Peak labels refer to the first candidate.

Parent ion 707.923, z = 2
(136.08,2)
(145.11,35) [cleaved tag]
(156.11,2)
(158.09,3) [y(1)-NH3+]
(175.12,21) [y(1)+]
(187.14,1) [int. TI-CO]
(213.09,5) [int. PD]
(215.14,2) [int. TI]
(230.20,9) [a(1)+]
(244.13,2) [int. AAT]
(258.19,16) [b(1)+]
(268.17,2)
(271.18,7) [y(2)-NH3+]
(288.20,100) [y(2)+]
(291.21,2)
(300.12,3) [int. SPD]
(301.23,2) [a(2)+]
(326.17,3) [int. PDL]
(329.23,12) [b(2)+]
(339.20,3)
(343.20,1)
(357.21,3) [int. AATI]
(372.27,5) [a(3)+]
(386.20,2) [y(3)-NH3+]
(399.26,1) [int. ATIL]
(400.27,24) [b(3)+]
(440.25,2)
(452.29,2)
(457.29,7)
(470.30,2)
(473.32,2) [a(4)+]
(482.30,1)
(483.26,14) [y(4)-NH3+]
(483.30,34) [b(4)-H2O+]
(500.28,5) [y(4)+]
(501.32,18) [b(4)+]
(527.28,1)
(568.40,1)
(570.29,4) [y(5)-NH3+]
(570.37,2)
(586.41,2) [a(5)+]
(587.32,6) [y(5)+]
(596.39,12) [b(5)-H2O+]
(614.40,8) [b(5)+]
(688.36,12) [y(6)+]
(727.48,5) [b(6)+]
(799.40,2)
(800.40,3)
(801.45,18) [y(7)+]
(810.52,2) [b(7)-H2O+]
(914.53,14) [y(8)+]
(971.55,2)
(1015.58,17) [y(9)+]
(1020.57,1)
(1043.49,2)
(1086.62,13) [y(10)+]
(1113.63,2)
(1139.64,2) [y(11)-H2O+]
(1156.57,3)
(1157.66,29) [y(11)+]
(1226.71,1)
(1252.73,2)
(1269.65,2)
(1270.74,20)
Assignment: [iTRAQ4plex]-IAATILTSPDLR
Match probability: 99%
Modified residues: an iTRAQ 4-plex tag on the N-terminus; Elemental formula: C60[13C]3H111N16[15N]O19; Explained intensity: 87%; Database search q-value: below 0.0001; Order not fixed by the main ion series: P9-D10

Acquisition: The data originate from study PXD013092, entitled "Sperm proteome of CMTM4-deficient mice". Sample species: Mus musculus. Recorded for this sample: material: sperm; itraq mix: Cmtm4 knockout and wild type. Protease used: trypsin. Instrument used: Q Exactive.